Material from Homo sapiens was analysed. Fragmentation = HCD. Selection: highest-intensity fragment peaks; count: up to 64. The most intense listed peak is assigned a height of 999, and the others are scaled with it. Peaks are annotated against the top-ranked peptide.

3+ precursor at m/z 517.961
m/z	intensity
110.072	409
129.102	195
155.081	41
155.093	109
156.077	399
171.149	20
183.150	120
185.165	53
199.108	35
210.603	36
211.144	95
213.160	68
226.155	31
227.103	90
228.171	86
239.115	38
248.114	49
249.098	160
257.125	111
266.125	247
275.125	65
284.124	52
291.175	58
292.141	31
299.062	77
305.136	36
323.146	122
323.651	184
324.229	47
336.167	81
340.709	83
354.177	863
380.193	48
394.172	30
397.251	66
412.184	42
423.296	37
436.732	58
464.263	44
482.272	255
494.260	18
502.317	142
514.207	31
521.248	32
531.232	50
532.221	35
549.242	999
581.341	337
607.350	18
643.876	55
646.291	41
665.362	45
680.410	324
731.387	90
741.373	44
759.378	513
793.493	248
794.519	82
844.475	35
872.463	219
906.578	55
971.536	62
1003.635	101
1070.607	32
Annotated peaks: 156.077 [y1 +H], 257.125 [y2 +T], 354.177 [y3 +P], 482.272 [y4 +K], 581.341 [y5 +V], 291.175 [y5^2], 680.410 [y6 +V], 340.709 [y6^2], 793.493 [y7 +L], 397.251 [y7^2], 906.578 [y8 +L], 1003.635 [y9 +P], 502.317 [y9^2], 643.876 [y12^2 +GPE], 266.125 [b2 +HQ], 323.146 [b3 +G], 210.603 [b4^2 +P], 549.242 [b5 +E], 275.125 [b5^2], 646.291 [b6 +P], 323.651 [b6^2], 759.378 [b7 +L], 380.193 [b7^2], 872.463 [b8 +L], 436.732 [b8^2], 971.536 [b9 +V], 1070.607 [b10 +V], 239.115 [y2-H2O], 336.167 [y3-H2O], 464.263 [y4-H2O], 248.114 [b2-H2O], 249.098 [b2-NH3], 305.136 [b3-H2O], 531.232 [b5-H2O], 532.221 [b5-NH3], 741.373 [b7-H2O], 521.248 [a5], 731.387 [a7], 155.081 [int. GP], 183.150 [int. PL-CO], 185.165 [int. LV-CO], 199.108 [int. PT], 211.144 [int. PL], 213.160 [int. LV], 226.155 [int. KP], 227.103 [int. PE], 228.171 [int. VK], 284.124 [int. GPE], 324.229 [int. PLL], 412.184 [int. QGPE], 423.296 [int. PLLV], 110.072 [imm. H]
Possible sequences:
1. HQGPEPLLVVKPTH	99%
Monoisotopic mass: 1550.8569 Da | Share of listed intensity explained: 92% | Stretches of unproven order: H1-Q2